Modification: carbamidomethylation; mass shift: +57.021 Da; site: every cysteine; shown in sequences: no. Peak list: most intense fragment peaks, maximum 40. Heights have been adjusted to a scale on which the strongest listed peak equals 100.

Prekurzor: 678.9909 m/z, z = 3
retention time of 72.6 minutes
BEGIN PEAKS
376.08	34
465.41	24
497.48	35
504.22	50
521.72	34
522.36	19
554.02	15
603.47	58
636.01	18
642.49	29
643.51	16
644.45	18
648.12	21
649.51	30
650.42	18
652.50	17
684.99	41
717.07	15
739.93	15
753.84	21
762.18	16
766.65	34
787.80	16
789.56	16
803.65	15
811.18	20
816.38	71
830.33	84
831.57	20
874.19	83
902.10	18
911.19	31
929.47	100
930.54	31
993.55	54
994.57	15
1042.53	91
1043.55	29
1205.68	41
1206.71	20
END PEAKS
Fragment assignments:
| m/z | ion |
|---|---|
| 376.08 | y4 |
| 504.22 | y5 +Q |
| 993.55 | y8 +YYY |
| 497.48 | y8++ |
| 554.02 | y9++ +L |
| 816.38 | b7 |
| 929.47 | b8 +I |
| 465.41 | b8++ |
| 1042.53 | b9 +L |
| 521.72 | b9++ |
| 1205.68 | b10 +Y |
| 603.47 | b10++ |
| 684.99 | b11++ +Y |
| 766.65 | b12++ +Y |
| 874.19 | b14++ +QS |
| 830.33 | y7 or b13++ |
| 930.54 | b8 M+1 |
| 994.57 | y8 M+1 |
| 1043.55 | b9 M+1 |
| 1206.71 | b10 M+1 |
Rank 1: [Formyl]-NRPSFDAILYYYQSGGR
P(correct): 65%
Alternatives: NRPS[Formyl]FDAILYYYQSGGR (prob. 5%)
Measured neutral mass: 2033.951 Da

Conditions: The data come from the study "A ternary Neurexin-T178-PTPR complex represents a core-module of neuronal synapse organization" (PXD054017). Species in the dataset: Mus musculus and Rattus norvegicus. Conditions of this sample: material: brain membrane fraction; treatment: affinity purification with anti-RTN4R; method: Orbitrap Elite, CID top10. Digestion was done with trypsin. Fragment tolerance: 0.5 m/z.